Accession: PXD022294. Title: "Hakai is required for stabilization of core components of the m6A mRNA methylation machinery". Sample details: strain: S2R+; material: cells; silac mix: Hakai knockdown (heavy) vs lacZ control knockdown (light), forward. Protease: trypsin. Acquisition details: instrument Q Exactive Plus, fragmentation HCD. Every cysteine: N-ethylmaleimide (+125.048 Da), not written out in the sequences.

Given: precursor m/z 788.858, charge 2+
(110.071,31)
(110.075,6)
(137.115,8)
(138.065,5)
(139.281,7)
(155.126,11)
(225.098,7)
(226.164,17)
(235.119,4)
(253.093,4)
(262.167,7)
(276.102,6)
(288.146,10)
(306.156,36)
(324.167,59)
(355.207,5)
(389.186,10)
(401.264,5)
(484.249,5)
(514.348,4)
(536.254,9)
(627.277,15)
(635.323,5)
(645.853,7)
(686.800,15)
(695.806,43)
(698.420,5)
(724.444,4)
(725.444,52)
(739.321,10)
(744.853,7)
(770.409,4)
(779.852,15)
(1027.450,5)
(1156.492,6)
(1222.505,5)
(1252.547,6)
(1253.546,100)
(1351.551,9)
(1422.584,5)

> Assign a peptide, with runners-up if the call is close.
VSHPEECSVEEAK(+8) (firm, 99%)

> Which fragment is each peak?
1253.546 y10
324.167 b3
695.806 y11++
306.156 b3-H2O
110.071 Imm-H
226.164 y2
779.852 precursor-H2O++
686.800 y11-H2O++
627.277 y10++
155.126 y1
739.321 y12++
1351.551 b11
137.115 y1-H2O
225.098 int SH
1156.492 y9
1422.584 b12
355.207 y3
1222.505 b10
1027.450 y8
484.249 y4
235.119 int HP